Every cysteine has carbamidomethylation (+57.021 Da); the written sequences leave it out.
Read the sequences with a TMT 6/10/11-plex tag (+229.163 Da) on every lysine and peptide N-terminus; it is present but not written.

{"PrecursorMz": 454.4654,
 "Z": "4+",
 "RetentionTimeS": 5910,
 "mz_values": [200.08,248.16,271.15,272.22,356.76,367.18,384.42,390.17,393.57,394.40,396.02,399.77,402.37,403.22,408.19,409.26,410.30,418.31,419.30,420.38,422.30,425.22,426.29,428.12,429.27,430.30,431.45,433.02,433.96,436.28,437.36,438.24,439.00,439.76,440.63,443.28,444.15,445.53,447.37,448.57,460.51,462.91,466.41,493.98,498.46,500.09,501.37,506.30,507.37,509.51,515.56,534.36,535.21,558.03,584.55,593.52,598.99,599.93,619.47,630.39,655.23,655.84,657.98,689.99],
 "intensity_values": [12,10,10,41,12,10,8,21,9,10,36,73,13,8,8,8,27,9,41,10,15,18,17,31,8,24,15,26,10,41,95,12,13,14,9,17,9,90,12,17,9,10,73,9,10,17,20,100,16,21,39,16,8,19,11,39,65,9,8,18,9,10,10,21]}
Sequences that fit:
  AEAEAQAEELSFPR plus a calcium ion in place of two protons (+37.947 Da), site not determined (confidence 0.90)
Observed mass: 1813.832 Da
Peak annotations: 272.22 is y2 | 419.30 is y3 | 420.38 is y3 isotope | 430.30 is b2 | 493.98 is y8 2+ | 501.37 is b3 | 506.30 is y4 | 507.37 is y4 isotope | 515.56 is b8 2+ | 558.03 is y9 2+ | 593.52 is y10 2+ | 598.99 is b9 2+ | 619.47 is y5 | 630.39 is b4 | 657.98 is y11 2+

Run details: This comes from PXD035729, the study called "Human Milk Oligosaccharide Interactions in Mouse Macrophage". The biological source of the sample is Mus musculus. The digesting enzyme was trypsin. The peptide ions were fragmented by CID. Low-resolution MS/MS; allow 0.5 m/z on fragment masses.